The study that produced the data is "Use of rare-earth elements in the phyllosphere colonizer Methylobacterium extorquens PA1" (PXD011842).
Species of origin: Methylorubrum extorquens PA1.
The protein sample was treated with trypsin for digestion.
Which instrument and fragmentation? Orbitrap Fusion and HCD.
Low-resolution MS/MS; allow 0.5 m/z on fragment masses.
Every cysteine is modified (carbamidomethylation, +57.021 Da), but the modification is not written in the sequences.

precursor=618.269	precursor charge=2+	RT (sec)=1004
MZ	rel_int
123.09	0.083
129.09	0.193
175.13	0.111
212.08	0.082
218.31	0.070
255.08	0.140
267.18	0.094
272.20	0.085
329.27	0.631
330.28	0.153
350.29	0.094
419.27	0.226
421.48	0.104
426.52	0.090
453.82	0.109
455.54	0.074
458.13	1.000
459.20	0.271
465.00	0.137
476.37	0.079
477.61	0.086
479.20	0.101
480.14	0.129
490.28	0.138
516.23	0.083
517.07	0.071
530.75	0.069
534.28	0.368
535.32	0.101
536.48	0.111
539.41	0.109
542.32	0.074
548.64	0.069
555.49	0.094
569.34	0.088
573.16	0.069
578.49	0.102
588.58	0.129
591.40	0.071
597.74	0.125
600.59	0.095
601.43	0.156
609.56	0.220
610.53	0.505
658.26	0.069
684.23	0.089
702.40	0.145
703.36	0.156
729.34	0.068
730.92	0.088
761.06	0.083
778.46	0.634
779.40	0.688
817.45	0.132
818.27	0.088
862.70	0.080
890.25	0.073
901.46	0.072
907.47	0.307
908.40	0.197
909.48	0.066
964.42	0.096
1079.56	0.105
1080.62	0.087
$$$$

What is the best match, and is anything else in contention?
RFDDEDEGPR, very high, 99%

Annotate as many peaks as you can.
ion	m/z
a(1)	129.09
y(1)	175.13
y(2)	272.20
y(3)	329.27
b(3)	419.27
y(4)	458.13
y(4) isotope	459.20
b(4)-18	516.23
b(4)	534.28
b(4) isotope	535.32
parent-18^2	609.56
y(6)	702.40
b(6)	778.46
y(7)	817.45
y(7) isotope	818.27
b(7)-17	890.25
b(7)	907.47
b(7) isotope	908.40
b(8)	964.42
y(9)	1079.56
y(9) isotope	1080.62

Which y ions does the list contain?
y1, y2, y3, y4, y6, y7 and y9.